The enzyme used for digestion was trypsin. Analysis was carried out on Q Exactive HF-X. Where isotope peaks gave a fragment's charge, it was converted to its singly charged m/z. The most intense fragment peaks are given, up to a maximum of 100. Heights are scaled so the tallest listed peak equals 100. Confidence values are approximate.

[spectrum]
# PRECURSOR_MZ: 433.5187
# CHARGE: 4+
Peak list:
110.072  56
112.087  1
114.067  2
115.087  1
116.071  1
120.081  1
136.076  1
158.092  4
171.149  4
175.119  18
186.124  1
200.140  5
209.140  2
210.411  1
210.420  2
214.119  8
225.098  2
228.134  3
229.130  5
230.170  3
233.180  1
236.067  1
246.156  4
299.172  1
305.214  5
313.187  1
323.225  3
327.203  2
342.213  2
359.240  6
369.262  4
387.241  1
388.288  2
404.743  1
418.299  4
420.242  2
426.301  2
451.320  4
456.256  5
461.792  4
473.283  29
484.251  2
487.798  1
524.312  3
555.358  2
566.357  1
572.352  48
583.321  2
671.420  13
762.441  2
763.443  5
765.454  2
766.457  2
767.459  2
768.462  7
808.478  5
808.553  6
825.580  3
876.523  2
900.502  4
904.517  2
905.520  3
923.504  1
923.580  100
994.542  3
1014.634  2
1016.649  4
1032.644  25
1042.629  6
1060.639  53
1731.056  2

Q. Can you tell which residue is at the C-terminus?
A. Arginine, R.

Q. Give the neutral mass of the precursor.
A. Applying (m/z − 1.00728) × 4 yields 1730.046 Da.

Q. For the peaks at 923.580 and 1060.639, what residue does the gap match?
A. The gap comes to 137.059. The residue that fits is histidine (H), residue mass 137.059.

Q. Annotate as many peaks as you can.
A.
175.119,y1
246.156,y2
359.240,y3
473.283,y4
572.352,y5
671.420,y6
808.478,y7
404.743,y7++
923.504,y8
994.542,y9
369.262,b1++
808.553,b2
923.580,b3
1060.639,b4
387.241,b5+++
158.092,y1-NH3
229.130,y2-NH3
342.213,y3-NH3
456.256,y4-NH3
1042.629,b4-H2O
1032.644,a4
1731.056,parent
186.124,internal VN-CO
200.140,internal NI-CO
214.119,internal VN
228.134,internal NI
299.172,internal NIA
313.187,internal VVN
327.203,internal VNI
110.072,imm H
112.087,imm R-NH3
305.214,whole tag

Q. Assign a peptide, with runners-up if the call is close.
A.
1. [+304.2071]-K[+304.2071]ADHVVNIAR: 0.99